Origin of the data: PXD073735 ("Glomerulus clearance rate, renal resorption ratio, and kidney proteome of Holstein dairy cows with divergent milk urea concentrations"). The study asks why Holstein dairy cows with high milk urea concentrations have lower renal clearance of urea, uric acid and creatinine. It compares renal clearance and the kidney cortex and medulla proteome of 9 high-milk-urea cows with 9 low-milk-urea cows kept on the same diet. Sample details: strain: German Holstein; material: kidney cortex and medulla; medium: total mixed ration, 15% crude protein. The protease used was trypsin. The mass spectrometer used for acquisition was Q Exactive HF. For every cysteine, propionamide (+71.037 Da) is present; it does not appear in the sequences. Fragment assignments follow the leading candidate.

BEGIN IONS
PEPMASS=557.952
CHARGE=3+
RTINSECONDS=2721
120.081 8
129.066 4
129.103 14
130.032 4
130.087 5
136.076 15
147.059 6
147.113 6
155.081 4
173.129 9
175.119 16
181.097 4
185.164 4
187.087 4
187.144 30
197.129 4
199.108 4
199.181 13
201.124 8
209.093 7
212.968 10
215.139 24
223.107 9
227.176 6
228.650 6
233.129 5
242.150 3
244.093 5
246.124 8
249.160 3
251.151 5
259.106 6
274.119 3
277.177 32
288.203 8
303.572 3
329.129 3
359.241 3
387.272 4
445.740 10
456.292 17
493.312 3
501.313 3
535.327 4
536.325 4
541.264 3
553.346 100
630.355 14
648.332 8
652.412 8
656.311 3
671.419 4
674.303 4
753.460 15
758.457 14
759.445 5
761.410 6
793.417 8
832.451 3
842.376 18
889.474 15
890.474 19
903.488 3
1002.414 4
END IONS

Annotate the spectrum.
173.129 = internal TV-CO, 175.119 = y1, 187.144 = a2, 197.129 = b2-H2O, 201.124 = internal TV, 215.139 = b2, 228.650 = y4^2, 244.093 = internal NE, 277.177 = y5^2, 288.203 = y2, 359.241 = y3, 456.292 = y4, 536.325 = y5-NH3, 541.264 = b5-H2O, 553.346 = y5, 652.412 = y6, 674.303 = b6, 753.460 = y7, 1002.414 = b9-H2O

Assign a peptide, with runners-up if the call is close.
TLNETDCATVPPAIR (99%)
Likely also present: EPPYGADVLR, charge 2, m/z 558.79; its peaks: 387.272 = y3, 630.355 = y6, 793.417 = y7, 890.474 = y8